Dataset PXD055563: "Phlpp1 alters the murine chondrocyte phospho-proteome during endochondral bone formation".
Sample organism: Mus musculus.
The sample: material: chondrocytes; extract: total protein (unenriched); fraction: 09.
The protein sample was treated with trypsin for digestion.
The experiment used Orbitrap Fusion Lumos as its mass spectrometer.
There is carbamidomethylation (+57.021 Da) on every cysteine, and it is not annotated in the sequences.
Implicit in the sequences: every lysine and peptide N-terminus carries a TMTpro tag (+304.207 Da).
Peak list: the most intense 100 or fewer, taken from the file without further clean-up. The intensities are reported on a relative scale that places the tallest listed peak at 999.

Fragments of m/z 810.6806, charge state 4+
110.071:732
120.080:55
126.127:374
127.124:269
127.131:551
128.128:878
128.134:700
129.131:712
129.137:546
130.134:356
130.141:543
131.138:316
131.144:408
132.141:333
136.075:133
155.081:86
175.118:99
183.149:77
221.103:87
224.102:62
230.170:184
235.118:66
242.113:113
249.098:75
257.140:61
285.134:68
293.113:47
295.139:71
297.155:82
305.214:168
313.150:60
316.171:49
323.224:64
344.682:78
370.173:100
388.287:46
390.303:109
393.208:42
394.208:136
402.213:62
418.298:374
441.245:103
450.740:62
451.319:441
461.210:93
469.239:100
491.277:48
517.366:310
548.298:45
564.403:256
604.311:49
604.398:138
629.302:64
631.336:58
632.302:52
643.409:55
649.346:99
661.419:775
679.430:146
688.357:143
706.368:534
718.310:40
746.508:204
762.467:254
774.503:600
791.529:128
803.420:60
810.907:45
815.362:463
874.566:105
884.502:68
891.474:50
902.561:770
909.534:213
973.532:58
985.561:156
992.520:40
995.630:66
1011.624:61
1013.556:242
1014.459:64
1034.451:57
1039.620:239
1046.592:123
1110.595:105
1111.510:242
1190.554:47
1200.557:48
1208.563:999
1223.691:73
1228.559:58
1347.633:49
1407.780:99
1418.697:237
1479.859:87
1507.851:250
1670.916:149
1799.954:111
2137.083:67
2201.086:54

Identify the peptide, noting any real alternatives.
{"LVSGIQHPGSAGVYETTQHFM[Oxidation]DIK": 0.99}

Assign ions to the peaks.
110.071 is imm. H; 120.080 is imm. F; 126.127 is reporter ion; 127.124 is reporter ion; 127.131 is reporter ion; 128.128 is reporter ion; 128.134 is reporter ion; 129.131 is reporter ion; 129.137 is reporter ion; 130.134 is reporter ion; 130.141 is reporter ion; 131.138 is reporter ion; 131.144 is reporter ion; 132.141 is reporter ion; 136.075 is imm. Y; 155.081 is int(PG); 224.102 is int(PGS-H2O); 235.118 is int(HP); 242.113 is int(PGS); 257.140 is int(HF-CO); 285.134 is int(HF); 293.113 is int(YE); 305.214 is cleaved tag; 313.150 is int(PGSA); 370.173 is int(PGSAG); 390.303 is a1; 418.298 is b1; 451.319 is y1; 469.239 is int(PGSAGV); 517.366 is b2; 564.403 is y2; 604.398 is b3; 643.409 is b4-H2O; 661.419 is b4; 679.430 is y3; 746.508 is a5; 762.467 is y4-CH4SO; 774.503 is b5; 874.566 is a6; 891.474 is b15-H2O 2+; 902.561 is b6; 909.534 is y5-CH4SO; 973.532 is y5; 992.520 is b17-H2O 2+; 1011.624 is a7; 1039.620 is b7; 1046.592 is y6-CH4SO; 1110.595 is y6; 1479.859 is a13; 1507.851 is b13; 1670.916 is b14; 1799.954 is b15; 2137.083 is y17-CH4SO; 2201.086 is y17
Probably co-isolated: GEGTGPPLPLPPAQPGAEGGGDR [z=3] - 175.118 is y1; 461.210 is y5; 491.277 is b2; 548.298 is b3; 649.346 is b4; 706.368 is b5; 718.310 is y8; 803.420 is b6; 815.362 is y9; 1013.556 is b8; 1014.459 is y11; 1111.510 is y12; 1208.563 is y13; 1223.691 is b10; 1418.697 is y15